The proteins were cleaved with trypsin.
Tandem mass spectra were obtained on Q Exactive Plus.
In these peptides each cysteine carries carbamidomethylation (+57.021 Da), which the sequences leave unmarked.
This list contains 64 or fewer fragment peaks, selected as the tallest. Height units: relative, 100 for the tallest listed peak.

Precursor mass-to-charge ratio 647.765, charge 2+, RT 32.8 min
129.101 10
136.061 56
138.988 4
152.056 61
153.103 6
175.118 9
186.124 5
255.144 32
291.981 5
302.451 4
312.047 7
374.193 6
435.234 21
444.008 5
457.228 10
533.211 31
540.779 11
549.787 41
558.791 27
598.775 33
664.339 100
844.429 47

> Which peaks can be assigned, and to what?
175.118 y1 +R
664.339 y6
186.124 b2 +KG
374.193 y7-98^2+
844.429 y8-98
255.144 b3-98
533.211 b5-98
598.775 precursor-98^2+

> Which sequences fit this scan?
KGS(+79.97)PT(+79.97)PGFSTR
Reliability: almost certain

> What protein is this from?
Protein FAM83H (FAM83H, Q6ZRV2), residues 879 to 889.